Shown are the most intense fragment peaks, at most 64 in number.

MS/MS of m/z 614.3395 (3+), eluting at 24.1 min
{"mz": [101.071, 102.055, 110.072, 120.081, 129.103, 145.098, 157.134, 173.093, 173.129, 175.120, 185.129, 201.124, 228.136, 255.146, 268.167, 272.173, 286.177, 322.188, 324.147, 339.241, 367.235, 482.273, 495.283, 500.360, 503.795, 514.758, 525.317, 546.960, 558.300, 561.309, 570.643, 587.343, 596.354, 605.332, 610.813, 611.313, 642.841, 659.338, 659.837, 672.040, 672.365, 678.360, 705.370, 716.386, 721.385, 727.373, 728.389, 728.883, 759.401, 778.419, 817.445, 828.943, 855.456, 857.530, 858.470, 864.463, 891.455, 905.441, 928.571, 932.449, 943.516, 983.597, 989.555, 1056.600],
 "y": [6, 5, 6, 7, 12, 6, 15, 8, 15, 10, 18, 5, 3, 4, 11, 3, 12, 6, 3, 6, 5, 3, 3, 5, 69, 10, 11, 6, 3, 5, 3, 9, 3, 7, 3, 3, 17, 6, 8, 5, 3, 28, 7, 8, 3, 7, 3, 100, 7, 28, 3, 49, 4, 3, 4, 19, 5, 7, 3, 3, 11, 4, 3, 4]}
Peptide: LATVTAYDPVREPGVPR
Estimated probability: 0.99
Modifications: none
Chemical formula: C82H133N23O25
Precursor error: +6.7 ppm
Explained intensity: 70%
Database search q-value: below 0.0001
Taxon: Nitratidesulfovibrio vulgaris
Interpreted peaks: 728.883 [y13 2+], 503.795 [y9 2+], 828.943 [y15 2+], 678.360 [y12 2+], 778.419 [y14 2+], 864.463 [y16 2+], 185.129 [b2], 642.841 [y11 2+], 157.134 [a2], 173.129 [int. TV-CO], 286.177 [b3], 525.317 [y5], 268.167 [b3-H2O], 175.120 [y1], 173.093 [int. AT], 727.373 [b14-NH3 2+], 145.098 [int. AT-CO], 367.235 [b4-H2O], 201.124 [int. TV], 102.055 [imm E], 561.309 [y10 2+], 255.146 [y2-NH3], 855.456 [y16-H2O 2+], 989.555 [y9-NH3], 495.283 [y9-NH3 2+], 482.273 [int. PVRE], 272.173 [y2]

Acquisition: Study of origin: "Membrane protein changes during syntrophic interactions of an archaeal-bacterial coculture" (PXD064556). The study covers Nitratidesulfovibrio vulgaris str. Hildenborough and Methanococcus maripaludis S2. Conditions of this sample: material: whole cells; medium: CCMA medium, anaerobic, 37 °C; time: stationary phase. Cleavage enzyme: trypsin. Fragmentation was carried out by HCD, with Orbitrap Exploris 480 as the instrument.